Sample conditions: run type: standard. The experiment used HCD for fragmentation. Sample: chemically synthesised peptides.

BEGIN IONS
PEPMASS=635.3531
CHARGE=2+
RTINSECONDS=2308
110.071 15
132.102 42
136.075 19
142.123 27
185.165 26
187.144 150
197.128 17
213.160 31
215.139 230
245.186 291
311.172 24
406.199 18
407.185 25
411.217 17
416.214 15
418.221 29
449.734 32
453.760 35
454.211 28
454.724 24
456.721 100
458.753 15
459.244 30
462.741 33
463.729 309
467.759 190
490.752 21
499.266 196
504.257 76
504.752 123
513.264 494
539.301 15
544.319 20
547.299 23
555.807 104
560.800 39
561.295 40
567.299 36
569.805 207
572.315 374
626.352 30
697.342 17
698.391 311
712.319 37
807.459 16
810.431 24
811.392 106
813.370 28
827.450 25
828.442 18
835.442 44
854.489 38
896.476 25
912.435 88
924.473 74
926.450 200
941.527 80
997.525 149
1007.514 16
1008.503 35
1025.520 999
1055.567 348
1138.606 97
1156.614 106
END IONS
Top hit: ITNSRPPC[Carbamidomethyl]VIL
Reliability: 99%
Close rivals: -
Modifications: carbamidomethylation on C8; Formula: C55H96N16O16S; Explained intensity: 77%; Measured neutral mass: 1268.692 Da; Order taken from the database: P6-C8
Assigned peaks: {"y1": 132.102, "VI-CO internal": 185.165, "a2": 187.144, "b2-H2O": 197.128, "VI internal": 213.160, "b2": 215.139, "y2": 245.186, "b3-H2O": 311.172, "b4": 416.214, "PPC[Carbamidomethyl]V internal": 454.211, "b8-H2O++": 454.724, "b8++": 463.729, "b9-H2O++": 504.257, "b9-NH3++": 504.752, "b9++": 513.264, "a5": 544.319, "b10-H2O++": 560.800, "b10-NH3++": 561.295, "PPC[Carbamidomethyl]VI internal": 567.299, "b10++": 569.805, "b5": 572.315, "precursor-H2O++": 626.352, "y6": 698.391, "y7": 854.489, "b8": 926.450, "y8": 941.527, "a9": 997.525, "b9-H2O": 1007.514, "b9": 1025.520, "y9": 1055.567, "b10": 1138.606, "y10": 1156.614}